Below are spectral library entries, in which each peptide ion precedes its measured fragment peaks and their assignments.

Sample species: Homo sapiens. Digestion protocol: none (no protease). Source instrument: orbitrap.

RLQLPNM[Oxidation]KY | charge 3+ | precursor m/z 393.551
84.044 [161] <immonium Q-17>,
84.082 [184] <immonium K-17>,
86.097 [999] <immonium L/I>,
91.055 [43],
101.072 [96] <immonium Q>,
102.056 [62],
110.072 [92],
112.087 [53] <immonium R-17>,
119.050 [62],
120.081 [213],
123.044 [37],
129.066 [45],
129.103 [443],
132.102 [18],
136.076 [793] <immonium Y>,
147.045 [44],
147.077 [94] <y2-17^2>,
157.108 [31],
159.092 [34],
165.055 [325],
175.071 [32],
182.082 [353] <y1>,
199.629 [44] <b3^2>,
207.113 [39],
212.104 [49] <int(PN)>,
212.140 [18],
242.198 [20] <a2>,
262.086 [33] <int(NM[Oxidation])>,
270.193 [168] <b2>,
276.138 [42] <int(M[Oxidation]K)>,
287.220 [75],
302.658 [18] <y5-64^2>,
310.177 [38] <y2>,
331.165 [16],
334.658 [39] <y5^2>,
338.183 [37],
359.139 [48] <int(PNM[Oxidation])>,
370.258 [98] <a3>,
380.239 [19] <b3-18>,
398.252 [699] <b3>,
406.211 [45],
442.731 [125],
457.209 [26] <y3>,
483.341 [234] <a4>,
487.234 [45] <int(PNM[Oxidation]K)>,
499.271 [42],
501.247 [118],
507.254 [19] <y4-64>,
511.338 [131] <b4>,
512.331 [16],
565.309 [21],
571.258 [43] <y4>,
604.304 [95],
614.327 [49],
668.310 [142] <y5>,
728.375 [204],
757.487 [68],
813.436 [27],
856.461 [124],
867.424 [45],
885.461 [22],
952.511 [34],
969.540 [579],
1178.621 [226]
Posterior probability: 99%

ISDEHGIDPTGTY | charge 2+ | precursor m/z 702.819
110.072 [230] <immonium H>,
113.071 [53],
115.087 [32],
120.081 [42],
129.103 [167],
131.082 [98] <int(TG-28)>,
136.076 [401] <immonium Y>,
159.077 [167] <int(TG)>,
165.055 [188],
171.113 [83] <int(GI)>,
173.129 [51] <a2>,
181.097 [18] <int(PT-18)>,
182.082 [682] <y1>,
199.108 [72] <int(PT)>,
201.124 [57] <b2>,
237.123 [35],
256.130 [29] <int(PTG)>,
260.125 [28] <int(TGT)>,
265.119 [84] <y2-18>,
267.110 [35] <int(EH)>,
283.129 [271] <y2>,
296.124 [28],
312.179 [72],
322.140 [281] <y3-18>,
339.166 [42],
340.149 [35] <y3>,
357.175 [50] <int(PTGT)>,
388.161 [18],
406.170 [21],
423.196 [184] <int(HGID)>,
435.200 [107],
454.195 [35],
520.241 [145] <y5-18>,
522.231 [41],
534.234 [21],
538.251 [137] <y5>,
552.241 [72],
554.258 [100] <a5>,
582.251 [128] <b5>,
611.276 [31] <a6>,
621.268 [45] <b6-18>,
639.275 [273] <b6>,
667.265 [92],
685.290 [62],
724.366 [99] <a7>,
734.354 [23] <b7-18>,
752.356 [272] <b7>,
754.300 [216],
849.377 [106] <b8-18>,
850.368 [27],
867.386 [999] <b8>,
924.408 [20],
934.387 [56],
964.434 [17] <b9>,
1009.420 [43],
1025.445 [23],
1047.466 [209] <b10-18>,
1065.484 [103] <b10>,
1092.467 [52],
1104.493 [38] <b11-18>,
1122.506 [145] <b11>,
1205.544 [66] <b12-18>,
1223.551 [17] <b12>,
1291.527 [25]
Posterior probability: 98%

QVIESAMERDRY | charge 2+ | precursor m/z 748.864
110.072 [15],
129.102 [35],
136.076 [26] <immonium Y>,
175.119 [22],
182.129 [23],
183.114 [45],
200.140 [140] <a2>,
210.124 [33] <b2-18>,
218.456 [20],
228.135 [81] <b2>,
243.134 [17],
324.192 [22] <b3-17>,
338.182 [121] <y2>,
341.219 [16] <b3>,
592.283 [10] <y4-17>,
609.309 [19] <y4>,
658.821 [33],
739.855 [71] <precursor-18^2>,
852.365 [18] <y6-17>,
923.399 [20] <y7-17>,
1010.439 [61] <y8-17>,
1011.430 [12],
1027.469 [58] <y8>,
1139.475 [50] <y9-17>,
1142.529 [21] <b10-17>,
1159.542 [93] <b10>,
1252.567 [44] <y10-17>,
1269.603 [13] <y10>,
1315.632 [65] <b11>,
1333.651 [209],
1461.679 [47],
1479.699 [315],
1496.715 [999] <precursor>
Posterior probability: 99%

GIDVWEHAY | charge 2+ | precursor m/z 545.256
84.045 [65] <immonium E-18>,
84.082 [157],
86.097 [999] <immonium L/I>,
87.056 [17],
88.040 [17] <immonium D>,
91.055 [29],
100.076 [19],
102.056 [62] <immonium E>,
104.053 [164],
110.072 [163] <immonium H>,
119.049 [25],
120.082 [140],
129.102 [164],
132.102 [27],
136.076 [526] <immonium Y>,
143.082 [20],
143.118 [650] <a2>,
145.097 [29],
146.714 [16],
155.081 [46],
159.092 [36] <immonium W>,
165.055 [330],
171.078 [19],
171.113 [179] <b2>,
173.092 [29],
182.082 [554] <y1>,
187.109 [88],
187.145 [37],
197.129 [42],
201.124 [114] <int(ID-28)>,
209.104 [51] <int(HA)>,
215.139 [16],
217.083 [18],
217.957 [21],
217.983 [75],
229.119 [17] <int(ID)>,
235.075 [44],
245.077 [19],
249.097 [21] <int(EH-18)>,
249.160 [33],
263.140 [49],
265.119 [40],
267.109 [40] <int(EH)>,
284.125 [75],
286.105 [22],
286.140 [239] <b3>,
302.134 [42],
313.122 [32],
314.100 [27],
329.117 [55],
336.845 [17],
338.146 [16] <int(EHA)>,
390.178 [120] <y3>,
453.189 [46] <int(WEH)>,
519.219 [38] <y4>,
524.227 [26] <int(WEHA)>,
639.283 [21],
641.321 [20],
667.283 [48],
705.300 [70] <y5>,
738.321 [64],
836.634 [23],
919.392 [65] <y7>,
1088.691 [26]
Posterior probability: 99%

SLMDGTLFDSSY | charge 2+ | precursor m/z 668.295
93.070 [31],
104.053 [196] <immonium M>,
110.072 [36],
119.050 [51],
120.081 [303] <immonium F>,
123.044 [48],
129.102 [36],
136.076 [640] <immonium Y>,
147.044 [37],
147.077 [54] <int(SS-28)>,
157.061 [25] <int(SS-18)>,
165.055 [425],
173.129 [720] <a2>,
175.072 [116] <int(SS)>,
182.082 [999] <y1>,
185.056 [46] <int(DS-18)>,
187.144 [30] <int(TL-28)>,
201.124 [370] <b2>,
203.066 [26] <int(DS)>,
215.139 [34] <int(TL)>,
219.075 [30],
223.108 [106],
233.165 [53] <int(LF-28)>,
244.095 [31],
247.075 [48] <int(MD)>,
251.103 [142] <y2-18>,
254.150 [52],
256.093 [66] <int(DGT-18)>,
261.159 [38] <int(LF)>,
263.103 [112] <int(FD)>,
269.113 [478] <y2>,
272.088 [118],
274.104 [67] <int(DGT)>,
283.263 [52],
311.295 [71],
314.155 [24] <b3-18>,
320.125 [44],
332.124 [55] <int(FDS-18)>,
332.165 [30] <b3>,
350.135 [61] <int(FDS)>,
356.146 [49] <y3>,
359.029 [63],
369.177 [96],
376.189 [68] <int(LFD)>,
387.133 [52],
387.187 [35] <int(DGTL)>,
405.144 [38] <int(MDGT)>,
419.156 [48],
438.199 [63],
447.191 [39] <b4>,
456.210 [45],
472.225 [22],
500.216 [35],
516.243 [39],
534.257 [44],
569.225 [91],
587.242 [88],
588.256 [23],
605.260 [52] <b6>,
647.281 [23],
672.331 [24],
682.321 [70],
700.332 [119] <b7-18>,
719.051 [88]
Posterior probability: 99%